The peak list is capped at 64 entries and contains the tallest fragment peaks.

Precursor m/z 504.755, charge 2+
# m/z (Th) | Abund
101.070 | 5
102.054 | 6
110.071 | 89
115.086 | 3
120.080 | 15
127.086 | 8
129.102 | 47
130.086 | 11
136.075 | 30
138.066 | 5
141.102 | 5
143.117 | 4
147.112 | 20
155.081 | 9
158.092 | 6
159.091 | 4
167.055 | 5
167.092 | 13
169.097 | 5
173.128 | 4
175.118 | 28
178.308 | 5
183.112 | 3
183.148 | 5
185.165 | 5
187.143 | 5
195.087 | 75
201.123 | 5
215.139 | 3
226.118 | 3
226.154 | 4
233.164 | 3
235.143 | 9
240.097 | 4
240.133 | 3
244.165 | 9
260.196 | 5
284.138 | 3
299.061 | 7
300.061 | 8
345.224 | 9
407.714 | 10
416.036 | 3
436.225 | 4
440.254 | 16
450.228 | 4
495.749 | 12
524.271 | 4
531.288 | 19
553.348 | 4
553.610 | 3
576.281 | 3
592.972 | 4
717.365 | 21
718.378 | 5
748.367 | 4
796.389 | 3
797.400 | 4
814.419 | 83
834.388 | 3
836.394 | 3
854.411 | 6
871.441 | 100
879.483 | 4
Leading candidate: HGPWGEGLR
Chance of being right: 0.98
Not ruled out: none found
Mods: none | Molecular formula: C45H65N15O12 | Monoisotopic mass: 1007.4937 Da | Cleavages seen: 6 of 8 | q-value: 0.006 | Neutral mass: 1007.495 Da
Peaks accounted for:
175.118	y1+
345.224	y3+
531.288	y5+
717.365	y6+
814.419	y7+
407.714	y7++
871.441	y8+
436.225	y8++
195.087	b2+
834.388	b8+
158.092	y1-NH3+
797.400	y7-NH3+
854.411	y8-NH3+
167.092	a2+
495.749	prec-H2O++
127.086	internal GP-CO
155.081	internal GP
284.138	internal PW
102.054	immonium E
110.071	immonium H
159.091	immonium W

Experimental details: Proteins were subjected to digestion with trypsin. The experiment used Orbitrap Fusion Lumos as its mass spectrometer.